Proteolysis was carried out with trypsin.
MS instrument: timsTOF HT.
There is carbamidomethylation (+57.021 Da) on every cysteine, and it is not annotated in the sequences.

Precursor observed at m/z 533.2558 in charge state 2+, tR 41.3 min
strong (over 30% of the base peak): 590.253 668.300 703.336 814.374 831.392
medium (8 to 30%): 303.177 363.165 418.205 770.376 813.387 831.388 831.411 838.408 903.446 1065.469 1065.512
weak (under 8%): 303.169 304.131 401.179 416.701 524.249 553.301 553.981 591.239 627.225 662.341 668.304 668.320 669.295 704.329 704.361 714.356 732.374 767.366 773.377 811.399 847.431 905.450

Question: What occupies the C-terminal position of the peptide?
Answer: It is arginine (R).

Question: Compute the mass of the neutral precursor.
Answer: With 1.00728 as the proton mass, (m/z − 1.00728) × 2 = 1064.497 Da.

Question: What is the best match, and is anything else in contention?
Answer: SFQLGDDQR [very high, 99%]

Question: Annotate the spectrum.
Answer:
y2: 303.18
b3: 363.17
y3-NH3: 401.18
y3: 418.21
parent-H2O++: 524.25
y5: 590.25
y6: 703.34
y7-H2O: 813.39
y7-NH3: 814.37
y7: 831.39

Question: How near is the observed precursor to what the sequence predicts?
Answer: theoretical_mz=533.2516; error=+7.8 ppm.

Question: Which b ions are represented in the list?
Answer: b3.